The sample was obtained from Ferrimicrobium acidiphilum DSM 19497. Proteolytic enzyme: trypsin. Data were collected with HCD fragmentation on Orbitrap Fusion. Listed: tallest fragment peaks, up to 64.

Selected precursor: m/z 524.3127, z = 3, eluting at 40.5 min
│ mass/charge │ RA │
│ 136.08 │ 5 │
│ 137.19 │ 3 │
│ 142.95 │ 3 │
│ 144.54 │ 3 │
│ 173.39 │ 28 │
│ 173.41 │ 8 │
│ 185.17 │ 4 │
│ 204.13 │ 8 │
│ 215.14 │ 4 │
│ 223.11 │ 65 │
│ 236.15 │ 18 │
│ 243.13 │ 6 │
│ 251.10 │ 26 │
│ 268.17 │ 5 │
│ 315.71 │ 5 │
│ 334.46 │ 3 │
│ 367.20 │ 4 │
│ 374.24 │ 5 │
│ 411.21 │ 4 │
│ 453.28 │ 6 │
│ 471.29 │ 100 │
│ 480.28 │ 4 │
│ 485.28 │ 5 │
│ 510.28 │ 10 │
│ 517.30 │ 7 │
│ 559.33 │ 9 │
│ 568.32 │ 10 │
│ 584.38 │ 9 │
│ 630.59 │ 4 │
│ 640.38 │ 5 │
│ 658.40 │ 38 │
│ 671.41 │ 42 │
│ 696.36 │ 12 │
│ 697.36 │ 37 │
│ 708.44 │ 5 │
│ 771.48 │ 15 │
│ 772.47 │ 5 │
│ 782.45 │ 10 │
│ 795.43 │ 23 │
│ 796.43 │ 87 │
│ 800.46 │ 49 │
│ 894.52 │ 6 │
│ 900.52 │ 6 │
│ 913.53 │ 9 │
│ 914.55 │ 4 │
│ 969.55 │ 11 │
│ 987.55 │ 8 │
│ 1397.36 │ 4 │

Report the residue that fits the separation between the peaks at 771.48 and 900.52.
The gap amounts to 129.04; the matching residue is glutamate (E) at residue mass 129.04.

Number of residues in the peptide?
15 amino acid residues.

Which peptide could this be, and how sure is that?
MKVLSVLESLPGIGK
Conf.: very strong, 99%

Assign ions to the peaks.
471.29 = y5, 800.46 = y8, 671.41 = y7, 658.40 = b6, 236.15 = y5^2+, 771.48 = b7, 969.55 = b9-18, 782.45 = y8-18, 913.53 = y9, 584.38 = y6, 559.33 = b5, 204.13 = y2, 987.55 = b9, 900.52 = b8, 243.13 = LE internal, 485.28 = b9-18^2+, 374.24 = y4, 268.17 = LPG internal, 640.38 = b6-18, 215.14 = LE-28 internal
Further peaks fit a co-eluting peptide: SYVESIGYK (2+), giving 251.10 = b2, 367.20 = y3, 480.28 = y4, 696.36 = y6, 795.43 = y7